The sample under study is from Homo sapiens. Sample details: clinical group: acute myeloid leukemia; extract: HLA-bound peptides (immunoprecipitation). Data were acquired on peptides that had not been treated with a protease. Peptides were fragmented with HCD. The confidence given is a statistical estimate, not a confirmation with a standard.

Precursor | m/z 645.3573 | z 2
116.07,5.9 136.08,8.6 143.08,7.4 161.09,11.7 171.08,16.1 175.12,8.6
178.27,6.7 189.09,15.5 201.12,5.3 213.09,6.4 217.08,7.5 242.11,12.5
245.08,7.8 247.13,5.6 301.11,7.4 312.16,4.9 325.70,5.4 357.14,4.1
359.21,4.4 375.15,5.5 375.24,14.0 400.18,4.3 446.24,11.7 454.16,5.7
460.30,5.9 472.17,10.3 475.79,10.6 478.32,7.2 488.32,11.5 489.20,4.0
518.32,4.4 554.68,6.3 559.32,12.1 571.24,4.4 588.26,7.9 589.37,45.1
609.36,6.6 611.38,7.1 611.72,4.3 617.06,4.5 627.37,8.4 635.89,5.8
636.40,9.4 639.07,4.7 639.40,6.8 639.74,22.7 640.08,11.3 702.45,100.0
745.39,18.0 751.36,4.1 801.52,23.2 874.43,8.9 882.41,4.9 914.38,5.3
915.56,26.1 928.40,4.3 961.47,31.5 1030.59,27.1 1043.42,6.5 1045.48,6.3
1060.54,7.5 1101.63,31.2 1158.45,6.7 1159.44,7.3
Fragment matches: y6 = 702.45, y5 = 589.37, y10 = 1101.63, y9 = 1030.59, y8 = 915.56, y7 = 801.52, b2-H2O = 171.08, b2 = 189.09, y3 = 375.24, b3-H2O = 242.11, a2 = 161.09, y4 = 488.32, b5-NH3 = 472.17, y1 = 175.12, b6 = 588.26, int. ADN = 301.11, b4 = 375.15, int. LS = 201.12, b6-NH3 = 571.24, int. ADNV = 400.18, b4-H2O = 357.14, b5 = 489.20
Assignment: STADNVLTLSLR
Match confidence: secure, 99%
Elemental formula: C54H96N16O20
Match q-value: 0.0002
Protein match: Protein RRP5 homolog (PDCD11, Q14690)
Residues: 1287-1298
Stretches of unproven order: S1-T2, S10-L11